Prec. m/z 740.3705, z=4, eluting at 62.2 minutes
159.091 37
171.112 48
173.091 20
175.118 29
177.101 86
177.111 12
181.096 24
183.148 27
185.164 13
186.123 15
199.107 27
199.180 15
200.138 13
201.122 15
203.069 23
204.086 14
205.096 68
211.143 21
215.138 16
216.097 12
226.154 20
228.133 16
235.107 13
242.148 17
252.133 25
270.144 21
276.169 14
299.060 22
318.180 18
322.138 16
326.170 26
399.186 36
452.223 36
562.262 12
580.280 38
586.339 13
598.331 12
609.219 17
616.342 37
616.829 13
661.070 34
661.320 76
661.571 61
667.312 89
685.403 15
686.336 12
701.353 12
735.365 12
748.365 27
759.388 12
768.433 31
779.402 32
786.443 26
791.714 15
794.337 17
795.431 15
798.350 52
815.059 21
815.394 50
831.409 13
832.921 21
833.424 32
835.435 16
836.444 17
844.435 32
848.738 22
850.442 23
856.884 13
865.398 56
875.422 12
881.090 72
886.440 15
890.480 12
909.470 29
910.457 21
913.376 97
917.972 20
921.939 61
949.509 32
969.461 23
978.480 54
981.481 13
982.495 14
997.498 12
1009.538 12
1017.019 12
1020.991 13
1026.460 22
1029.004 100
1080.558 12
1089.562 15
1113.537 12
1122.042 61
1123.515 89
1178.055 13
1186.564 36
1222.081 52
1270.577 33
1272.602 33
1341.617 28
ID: GFLPTAEWTLIQQRVYNFGKNC(cam)C(cam)R, very high, 99%
Mods: carbamidomethylation on C22 and carbamidomethylation on C23; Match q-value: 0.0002; Order not fixed by the main ion series: G1-F2, Q12-F18, G19-K20, N21-C23
Peak assignments: y1 175.118, y4 609.219, y6 794.337, y13^2+ 865.398, y14^2+ 921.939, y15^2+ 978.480, y16^2+ 1029.004, y16^3+ 686.336, y17^2+ 1122.042, y17^3+ 748.365, y18^2+ 1186.564, y19^2+ 1222.081, y19^3+ 815.059, y20^2+ 1272.602, y20^3+ 848.738, y21^3+ 881.090, y21^4+ 661.070, b2 205.096, b3 318.180, y13-NH3^2+ 856.884, y17-NH3^2+ 1113.537, y18-NH3^2+ 1178.055, a2 177.101, int(PTA-H2O) 252.133, int(PTA) 270.144, int(PTAE) 399.186, immonium W 159.091, y21^4+ isotope 661.320, y21^4+ 2nd isotope 661.571, y19^3+ isotope 815.394
Further peaks fit a co-eluting peptide: VAPKAFATYASYAFKAFPLDMSQYNR [z=4] - b2 171.112, y3 452.223, y4 580.280, y5 667.312, b8 786.443, y6 798.350, y7 913.376, b9 949.509, y8 1026.460, y9 1123.515, y10 1270.577, y11 1341.617

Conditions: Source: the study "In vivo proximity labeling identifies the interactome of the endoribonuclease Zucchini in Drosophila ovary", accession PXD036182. Taxon: Drosophila melanogaster. Experimental condition: material: ovary; genotype: transgenic Zucchini-TurboID; treatment: bait: Zucchini-TurboID; extract: streptavidin-enriched biotinylated peptides. The peptides come from proteins digested with trypsin. The instrument was Orbitrap Eclipse, and the fragmentation method was HCD.